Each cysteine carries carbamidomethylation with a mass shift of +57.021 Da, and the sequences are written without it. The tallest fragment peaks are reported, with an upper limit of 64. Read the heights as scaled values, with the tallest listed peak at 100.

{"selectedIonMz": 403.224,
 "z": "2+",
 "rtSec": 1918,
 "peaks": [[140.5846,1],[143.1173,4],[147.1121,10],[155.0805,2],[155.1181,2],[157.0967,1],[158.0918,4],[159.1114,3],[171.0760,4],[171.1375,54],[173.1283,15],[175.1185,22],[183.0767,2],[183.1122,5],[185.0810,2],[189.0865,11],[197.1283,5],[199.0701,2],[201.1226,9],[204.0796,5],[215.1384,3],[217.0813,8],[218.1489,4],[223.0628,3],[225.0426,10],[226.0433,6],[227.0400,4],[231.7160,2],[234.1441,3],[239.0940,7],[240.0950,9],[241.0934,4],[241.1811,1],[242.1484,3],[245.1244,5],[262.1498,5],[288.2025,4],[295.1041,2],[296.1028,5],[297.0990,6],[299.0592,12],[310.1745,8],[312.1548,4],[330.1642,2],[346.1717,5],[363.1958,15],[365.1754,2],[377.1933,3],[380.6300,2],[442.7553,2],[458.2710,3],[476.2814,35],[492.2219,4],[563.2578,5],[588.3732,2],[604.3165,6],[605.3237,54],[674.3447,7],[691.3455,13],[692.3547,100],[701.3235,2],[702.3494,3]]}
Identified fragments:
  175.1185 y1 +R
  262.1498 y2 +S
  363.1958 y3 +T
  476.2814 y4 +L
  605.3237 y5 +E
  692.3547 y6 +S
  201.1226 b2 +LS
  330.1642 b3 +E
  158.0918 y1-17
  245.1244 y2-17
  346.1717 y3-17
  458.2710 y4-18
  674.3447 y6-18
  183.1122 b2-18
  312.1548 b3-18
  173.1283 a2
  171.0760 int(TS-18)
  189.0865 int(TS)
  197.1283 int(LT-18)
  199.0701 int(SE-18)
  215.1384 int(LT)
  217.0813 int(SE)
Putative IDs:
1. LSELTSR - 0.99
PTMs: none; Chemical formula: C33H60N10O13; Intensity explained: 59%; Backbone bonds with an ion: 6 of 6; Organism: Homo sapiens; Neutral mass: 804.433 Da; Order not shown by the fragments: none

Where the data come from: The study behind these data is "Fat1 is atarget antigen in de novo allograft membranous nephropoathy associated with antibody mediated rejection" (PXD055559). Source organism: Homo sapiens. The protease here was trypsin. Data were collected on Q Exactive.